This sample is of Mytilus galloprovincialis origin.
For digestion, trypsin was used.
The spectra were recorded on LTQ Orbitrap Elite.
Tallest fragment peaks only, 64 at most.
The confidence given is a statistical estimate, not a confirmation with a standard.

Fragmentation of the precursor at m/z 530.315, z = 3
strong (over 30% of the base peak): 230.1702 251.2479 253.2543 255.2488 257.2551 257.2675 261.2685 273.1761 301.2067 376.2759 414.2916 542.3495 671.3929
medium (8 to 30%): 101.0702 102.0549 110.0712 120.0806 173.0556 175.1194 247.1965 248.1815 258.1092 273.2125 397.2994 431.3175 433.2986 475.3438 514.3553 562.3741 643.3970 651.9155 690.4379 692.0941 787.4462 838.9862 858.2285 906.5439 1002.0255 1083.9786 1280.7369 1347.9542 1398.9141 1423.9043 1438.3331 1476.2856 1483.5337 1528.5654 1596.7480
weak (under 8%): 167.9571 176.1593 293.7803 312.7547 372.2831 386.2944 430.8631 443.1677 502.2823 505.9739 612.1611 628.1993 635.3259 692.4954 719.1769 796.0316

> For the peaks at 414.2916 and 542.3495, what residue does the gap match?
The gap equals 128.0579 and corresponds to glutamine (Q), which has a residue mass of 128.0586.

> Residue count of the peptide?
Number of residues: 11.

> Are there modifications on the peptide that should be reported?
Yes, it carries a TMT 6/10/11-plex tag on the N-terminus and a TMT 6/10/11-plex tag on K11.

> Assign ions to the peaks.
y1 at 376.2759, y2 at 475.3438, y3 at 562.3741, y5 at 690.4379, b1 at 301.2067, b2 at 414.2916, b3 at 542.3495, b4 at 671.3929, y3-NH3++ at 273.1761, y6-H2O at 787.4462, a1 at 273.2125, a2 at 386.2944, a3 at 514.3553, a4 at 643.3970, immonium Q at 101.0702, immonium E at 102.0549, intact tag at 230.1702

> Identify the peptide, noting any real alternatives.
  [TMT6plex]-AIQELDGASVK[TMT6plex]: 99%

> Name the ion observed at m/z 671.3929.
m/z 671.3929 is due to b4, that is, the first 4 residues (AIQE), charge 1+.